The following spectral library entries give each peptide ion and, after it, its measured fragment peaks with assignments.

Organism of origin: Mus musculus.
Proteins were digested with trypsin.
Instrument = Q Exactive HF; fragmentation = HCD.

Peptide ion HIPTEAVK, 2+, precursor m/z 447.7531
120.081=8.9
129.102=38.6 (y1-H2O)
130.086=23.9 (y1-NH3)
136.075=57.4
138.066=8.4
146.038=10.5
147.112=22.7 (y1)
155.081=4.1
158.092=4.4
172.108=3.6
175.118=13.5
178.133=25.7
181.096=6.0
187.070=3.4
197.102=4.0
199.107=7.7
206.128=5.0
208.070=3.7
223.154=100.0 (a2)
225.098=22.1
229.075=9.8
232.140=20.1
233.164=3.6
235.143=4.4
246.180=4.5 (y2)
249.159=21.7
251.149=35.5 (b2)
253.092=8.2
255.142=3.2
257.069=25.9
258.143=7.5
277.153=4.0
292.128=3.7
300.149=7.6
300.647=3.8
302.132=4.7 (internal-TEA)
310.138=5.1 (internal-PTE-H2O)
317.217=7.7 (y3)
324.165=8.4
328.149=10.5 (internal-PTE)
361.024=5.3
377.201=6.2
399.186=29.1 (internal-PTEA)
418.201=9.4
420.132=12.0
428.250=4.2 (y4-H2O)
429.204=3.6
458.234=8.5
470.259=4.9
489.240=22.2
498.256=9.1 (internal-PTEAV)
547.301=4.1 (y5)
557.299=5.2
571.318=12.1
599.290=3.9
600.272=9.5
602.241=4.0
617.298=23.9
634.310=4.6
641.373=10.2
644.358=41.0 (y6)
670.385=11.9
757.442=3.8 (y7)
780.362=8.4
Estimated confidence: almost certain

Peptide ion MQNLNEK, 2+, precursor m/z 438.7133
120.081=7.3
129.102=89.9 (y1-H2O)
130.086=40.5 (y1-NH3)
136.076=22.4
138.066=6.0
147.112=39.0 (y1)
149.074=47.0
155.117=19.2
157.133=56.6
158.092=13.0
162.102=17.9
166.061=41.9
173.128=7.1
175.119=49.9
178.133=11.5
183.113=5.0
185.090=5.2
185.128=5.4
200.139=11.5
207.124=20.8
213.088=9.5
219.114=23.6
222.713=16.0
223.154=26.6
225.097=15.6
226.082=5.3
228.134=19.7
235.118=68.8
243.080=11.1 (b2-NH3)
244.092=6.1
253.092=5.9
255.144=6.8
258.144=21.5 (y2-H2O)
260.105=13.5 (b2)
272.171=6.8
276.154=11.5 (y2)
304.972=5.2
306.119=6.1
324.128=6.4
326.170=5.1
339.166=4.8
373.174=5.2 (y3-NH3)
374.645=6.5
390.197=27.7 (y3)
417.221=11.2
429.688=5.9
430.176=26.8
432.254=32.2
472.217=4.8
503.282=14.2 (y4)
514.190=5.3
516.285=6.8
572.316=6.7
617.325=34.4 (y5)
625.292=16.2
631.316=15.3
644.333=100.0
655.349=17.3
718.268=19.1
728.358=31.6 (y6-NH3)
738.376=6.1
740.365=14.2
742.379=34.9
745.377=7.3 (y6)
Estimated confidence: almost certain